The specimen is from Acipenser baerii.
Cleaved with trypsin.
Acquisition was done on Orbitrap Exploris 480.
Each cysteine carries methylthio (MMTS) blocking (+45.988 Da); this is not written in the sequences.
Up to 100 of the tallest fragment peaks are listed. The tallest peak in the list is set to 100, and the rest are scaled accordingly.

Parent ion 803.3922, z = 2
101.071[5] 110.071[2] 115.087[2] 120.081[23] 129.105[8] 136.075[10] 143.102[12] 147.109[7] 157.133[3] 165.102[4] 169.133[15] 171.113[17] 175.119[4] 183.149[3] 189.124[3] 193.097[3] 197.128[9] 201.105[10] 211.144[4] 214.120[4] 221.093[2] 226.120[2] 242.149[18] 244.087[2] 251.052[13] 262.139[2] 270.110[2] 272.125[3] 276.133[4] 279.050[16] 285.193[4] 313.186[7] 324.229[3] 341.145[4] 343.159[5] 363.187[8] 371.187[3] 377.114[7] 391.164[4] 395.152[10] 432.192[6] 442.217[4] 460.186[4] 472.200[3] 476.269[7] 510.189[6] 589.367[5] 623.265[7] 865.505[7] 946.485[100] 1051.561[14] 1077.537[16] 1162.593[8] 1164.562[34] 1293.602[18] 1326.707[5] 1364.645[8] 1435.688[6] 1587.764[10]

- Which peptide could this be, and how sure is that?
  VAAAESMPLLLDCAR
How sure: almost certain, 99%

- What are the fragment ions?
  175.119 is y1, 395.152 is y3, 510.189 is y4, 623.265 is y5, 946.485 is y8, 1077.537 is y9, 1164.562 is y10, 1293.602 is y11, 1364.645 is y12, 1435.688 is y13, 171.113 is b2, 242.149 is b3, 313.186 is b4, 285.193 is a4, 183.149 is int(PL-CO), 211.144 is int(PL), 214.120 is int(AAA), 272.125 is int(AAE), 324.229 is int(PLL)

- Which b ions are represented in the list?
  b2, b3 and b4.